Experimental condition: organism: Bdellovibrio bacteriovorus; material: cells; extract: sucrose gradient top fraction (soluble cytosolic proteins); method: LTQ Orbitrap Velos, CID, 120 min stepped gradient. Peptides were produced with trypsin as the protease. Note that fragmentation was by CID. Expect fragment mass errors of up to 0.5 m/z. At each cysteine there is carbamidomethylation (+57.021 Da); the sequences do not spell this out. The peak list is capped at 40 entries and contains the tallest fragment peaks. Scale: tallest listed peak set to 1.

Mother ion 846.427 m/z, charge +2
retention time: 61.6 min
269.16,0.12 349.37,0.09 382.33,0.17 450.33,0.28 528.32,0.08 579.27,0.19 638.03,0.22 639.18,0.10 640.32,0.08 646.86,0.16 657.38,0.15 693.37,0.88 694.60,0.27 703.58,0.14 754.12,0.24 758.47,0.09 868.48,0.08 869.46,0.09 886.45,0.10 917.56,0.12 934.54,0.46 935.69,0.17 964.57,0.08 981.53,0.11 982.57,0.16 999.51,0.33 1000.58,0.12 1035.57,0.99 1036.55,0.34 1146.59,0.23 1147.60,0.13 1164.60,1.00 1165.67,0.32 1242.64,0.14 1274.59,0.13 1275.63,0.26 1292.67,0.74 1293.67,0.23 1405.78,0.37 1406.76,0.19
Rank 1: NATLQETQINETTTK (confidence 99%)
Formula: C69H118N20O29
Monoisotopic mass: 1690.8374 Da
Intensity explained: 94%
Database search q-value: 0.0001
Precursor neutral mass: 1690.839 Da
Residues the ladder does not order: N1-A2, T13-K15
Assignments: b3-H2O = 269.16, y3 = 349.37, b4-H2O = 382.33, y4 = 450.33, b5 = 528.32, y5 = 579.27, y11-H2O++ = 638.03, y11++ = 646.86, b6 = 657.38, y6 = 693.37, y12++ = 703.58, y13++ = 754.12, b7 = 758.47, b8-H2O = 868.48, b8-NH3 = 869.46, b8 = 886.45, y8-NH3 = 917.56, y8 = 934.54, y8 isotope = 935.69, b9-H2O = 981.53, b9-NH3 = 982.57, b9 = 999.51, b9 isotope = 1000.58, y9 = 1035.57, y9 isotope = 1036.55, y10-H2O = 1146.59, y10 = 1164.60, y10 isotope = 1165.67, b11 = 1242.64, y11-H2O = 1274.59, y11-NH3 = 1275.63, y11 = 1292.67, y11 isotope = 1293.67, y12 = 1405.78, y12 isotope = 1406.76